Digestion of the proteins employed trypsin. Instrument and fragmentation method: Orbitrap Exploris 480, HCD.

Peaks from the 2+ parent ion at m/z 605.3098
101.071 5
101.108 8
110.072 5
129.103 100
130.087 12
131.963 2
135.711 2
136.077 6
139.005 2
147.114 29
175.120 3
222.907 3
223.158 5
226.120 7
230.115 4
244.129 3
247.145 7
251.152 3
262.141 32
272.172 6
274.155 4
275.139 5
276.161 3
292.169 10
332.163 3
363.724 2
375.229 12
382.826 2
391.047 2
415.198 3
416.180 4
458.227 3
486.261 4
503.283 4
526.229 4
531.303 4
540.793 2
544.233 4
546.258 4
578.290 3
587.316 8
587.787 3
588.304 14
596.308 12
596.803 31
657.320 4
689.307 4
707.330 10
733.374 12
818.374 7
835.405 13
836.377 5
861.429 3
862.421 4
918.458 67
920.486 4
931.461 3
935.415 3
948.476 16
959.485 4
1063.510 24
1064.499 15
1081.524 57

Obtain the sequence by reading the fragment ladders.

For the precursor at m/z 605.3098 in charge state 2+, the neutral mass is 1208.605 Da.

y-ion ladder, read starting at the C-terminus, from H2O plus a proton (19.018):
y1 147.114: +128.096 = K
y2 262.141: +115.027 = D
y3 375.229: +113.088 = L/I
y4 503.283: +128.054 = Q
y6 733.374: +230.091 = a gap that fits E + T, or M + V (order open)
y7 861.429: +128.055 = Q
y8 918.458: +57.029 = G
y9 1081.524: +163.066 = Y
Difference between MH+ and the last y ion: 128.09 = K

Take a proton (1.007) as the start and read the b series from the N-terminus:
b2 292.169: +291.162 = a gap that fits K + Y (order open)
b? 707.330: +415.161 = an unassigned stretch
b? 835.405: +128.075 = Q
b? 948.476: +113.071 = L/I
b? 1063.510: +115.034 = D
From the last b ion to the whole peptide (MH+, less water): 128.09 = K

Partial sequence: KYGQ(230.091 Da)QLDK. Read L as L or I.

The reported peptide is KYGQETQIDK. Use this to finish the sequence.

ET weighs 230.090, for the gap of 230.091.
Its calculated mass is 1208.604 Da, and the precursor gives 1208.605.

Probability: 99%
Peak identities: 101.071 [Imm-Q], 101.108 [a1], 129.103 [y1-18], 130.087 [y1-17], 136.077 [Imm-Y], 147.114 [y1], 230.115 [internal TQ], 244.129 [y2-18], 262.141 [y2], 274.155 [b2-18], 275.139 [b2-17], 292.169 [b2], 332.163 [b3-17], 375.229 [y3], 416.180 [internal GQET], 458.227 [internal TQID], 486.261 [y4-17], 503.283 [y4], 587.316 [y5-17], 596.308 [prec-18^2], 596.803 [prec-17^2], 707.330 [b6], 733.374 [y6], 818.374 [b7-17], 835.405 [b7], 861.429 [y7], 918.458 [y8], 920.486 [a8], 931.461 [b8-17], 948.476 [b8], 1063.510 [b9], 1064.499 [y9-17], 1081.524 [y9]